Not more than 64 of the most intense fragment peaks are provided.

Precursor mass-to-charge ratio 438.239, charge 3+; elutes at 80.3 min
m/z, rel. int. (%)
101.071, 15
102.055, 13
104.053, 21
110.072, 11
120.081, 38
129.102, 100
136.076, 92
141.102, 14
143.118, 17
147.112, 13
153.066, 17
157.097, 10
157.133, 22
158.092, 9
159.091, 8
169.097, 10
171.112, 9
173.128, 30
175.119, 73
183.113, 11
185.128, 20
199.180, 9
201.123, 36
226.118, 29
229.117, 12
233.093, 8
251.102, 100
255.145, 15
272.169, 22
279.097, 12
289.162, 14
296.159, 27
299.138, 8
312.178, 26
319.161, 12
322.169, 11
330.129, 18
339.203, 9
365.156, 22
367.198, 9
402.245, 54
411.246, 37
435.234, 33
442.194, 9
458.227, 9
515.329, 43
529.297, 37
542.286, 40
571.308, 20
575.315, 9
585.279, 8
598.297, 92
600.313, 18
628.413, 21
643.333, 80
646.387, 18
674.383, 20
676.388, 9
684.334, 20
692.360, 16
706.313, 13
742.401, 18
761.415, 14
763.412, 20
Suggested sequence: IKDDVVTMVHR - near certain, 99%
Monoisotopic mass: 1311.6969 Da; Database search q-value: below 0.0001; Measured neutral mass: 1311.695 Da; Residues the ladder does not order: K2-V5
Peak labels: 104.05 [immonium M], 110.07 [immonium H], 158.09 [y1-NH3], 175.12 [y1], 312.18 [y2], 322.17 [y5²⁺], 330.13 [int DDV], 339.20 [b3-H2O], 411.25 [y3], 458.23 [int KDDV], 542.29 [y4], 571.31 [b5], 600.31 [y10²⁺], 643.33 [y5], 742.40 [y6]

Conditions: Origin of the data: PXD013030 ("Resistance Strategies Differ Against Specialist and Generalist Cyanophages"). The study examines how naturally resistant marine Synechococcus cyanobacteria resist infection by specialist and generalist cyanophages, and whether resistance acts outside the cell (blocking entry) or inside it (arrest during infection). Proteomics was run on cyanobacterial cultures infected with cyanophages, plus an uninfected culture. Experimental condition: organism: Synechococcus; treatment: cyanophage infection. Peptides were generated by digestion with trypsin. MS2 spectra: HCD, acquired on Q Exactive.